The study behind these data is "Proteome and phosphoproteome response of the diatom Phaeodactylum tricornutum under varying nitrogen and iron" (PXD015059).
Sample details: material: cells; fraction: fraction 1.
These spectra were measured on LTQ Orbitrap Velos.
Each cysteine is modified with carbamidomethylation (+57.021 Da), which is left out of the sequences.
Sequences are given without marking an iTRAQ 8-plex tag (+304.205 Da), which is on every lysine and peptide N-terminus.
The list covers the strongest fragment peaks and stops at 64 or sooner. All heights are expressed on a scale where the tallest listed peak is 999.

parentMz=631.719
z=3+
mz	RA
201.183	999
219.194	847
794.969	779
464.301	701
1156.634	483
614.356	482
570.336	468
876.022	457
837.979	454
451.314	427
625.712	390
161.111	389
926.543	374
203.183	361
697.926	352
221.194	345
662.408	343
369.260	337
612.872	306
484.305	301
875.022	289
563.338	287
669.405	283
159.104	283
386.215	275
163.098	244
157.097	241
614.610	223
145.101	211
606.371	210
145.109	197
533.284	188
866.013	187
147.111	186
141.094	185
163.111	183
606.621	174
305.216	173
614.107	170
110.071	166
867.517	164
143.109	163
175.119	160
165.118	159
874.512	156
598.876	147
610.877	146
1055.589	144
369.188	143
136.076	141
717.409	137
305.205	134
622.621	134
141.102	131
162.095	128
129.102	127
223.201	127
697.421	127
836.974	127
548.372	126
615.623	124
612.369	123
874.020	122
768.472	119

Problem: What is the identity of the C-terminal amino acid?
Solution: It is arginine (R).

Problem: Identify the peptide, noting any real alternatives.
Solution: KTEGTVVAIGPGR
Estimated probability: 0.99

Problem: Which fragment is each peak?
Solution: 175.119 y(1), 386.215 y(4), 570.336 y(6), 669.405 y(7), 768.472 y(8), 926.543 y(10), 1055.589 y(11), 1156.634 y(12), 369.260 b(1)++, 484.305 b(3)++, 563.338 b(5)++, 612.872 b(6)++, 662.408 b(7)++, 697.926 b(8)++, 369.188 y(4)-NH3, 625.712 prec-H2O+++, 305.216 cleaved tag

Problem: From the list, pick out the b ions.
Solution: b1, b3, b5, b6, b7 and b8.

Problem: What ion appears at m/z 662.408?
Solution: m/z 662.408: b(7)++, the first 7 residues (KTEGTVV), charge 2+.

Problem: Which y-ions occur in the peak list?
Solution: y1, y4, y6, y7, y8, y10, y11 and y12.